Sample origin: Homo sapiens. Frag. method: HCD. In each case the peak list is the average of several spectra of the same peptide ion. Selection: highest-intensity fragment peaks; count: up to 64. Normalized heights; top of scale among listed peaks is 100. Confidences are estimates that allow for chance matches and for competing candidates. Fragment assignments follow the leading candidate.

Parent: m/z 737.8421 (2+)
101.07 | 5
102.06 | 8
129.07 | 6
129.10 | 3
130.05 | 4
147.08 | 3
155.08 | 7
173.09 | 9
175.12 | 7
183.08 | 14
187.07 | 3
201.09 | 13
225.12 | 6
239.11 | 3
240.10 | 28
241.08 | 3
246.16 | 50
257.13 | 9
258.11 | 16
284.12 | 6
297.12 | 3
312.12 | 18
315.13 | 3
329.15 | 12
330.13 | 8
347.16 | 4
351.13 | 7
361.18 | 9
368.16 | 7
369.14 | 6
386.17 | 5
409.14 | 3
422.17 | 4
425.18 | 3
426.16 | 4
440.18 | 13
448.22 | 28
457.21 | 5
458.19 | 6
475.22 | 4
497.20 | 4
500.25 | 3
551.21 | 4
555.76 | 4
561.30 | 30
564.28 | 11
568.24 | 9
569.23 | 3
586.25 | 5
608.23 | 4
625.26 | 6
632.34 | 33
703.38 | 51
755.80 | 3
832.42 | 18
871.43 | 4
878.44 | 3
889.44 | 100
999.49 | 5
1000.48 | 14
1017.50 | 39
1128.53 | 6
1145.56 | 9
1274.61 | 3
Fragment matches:
175.12 → y1
246.16 → y2
361.18 → y3
448.22 → y4
561.30 → y5
632.34 → y6
703.38 → y7
832.42 → y8
889.44 → y9
1017.50 → y10
1145.56 → y11
1274.61 → y12
201.09 → b2
330.13 → b3
458.19 → b4
586.25 → b5
871.43 → y9-H2O
999.49 → y10-H2O
1000.48 → y10-NH3
500.25 → y10-H2O++
1128.53 → y11-NH3
564.28 → y11-H2O++
183.08 → b2-H2O
312.12 → b3-H2O
440.18 → b4-H2O
568.24 → b5-H2O
625.26 → b6-H2O
102.06 → a1
173.09 → a2
187.07 → internal GE
240.10 → internal EQ-H2O
257.13 → internal QQ
258.11 → internal EQ
297.12 → internal QGE-H2O
315.13 → internal QGE
329.15 → internal AEQ
368.16 → internal EQQ-H2O
386.17 → internal EQQ
457.21 → internal AEQQ
101.07 → imm Q
569.23 → b5-H2O iso1
Sequence: EAEQQGEAALSDAR [very strong, 99%]
Molecular formula: C58H95N19O26 | Theoretical neutral mass: 1473.6696 Da | Explained intensity: 87% | Backbone bonds with an ion: 12 of 13 | Order taken from the database: E1-A2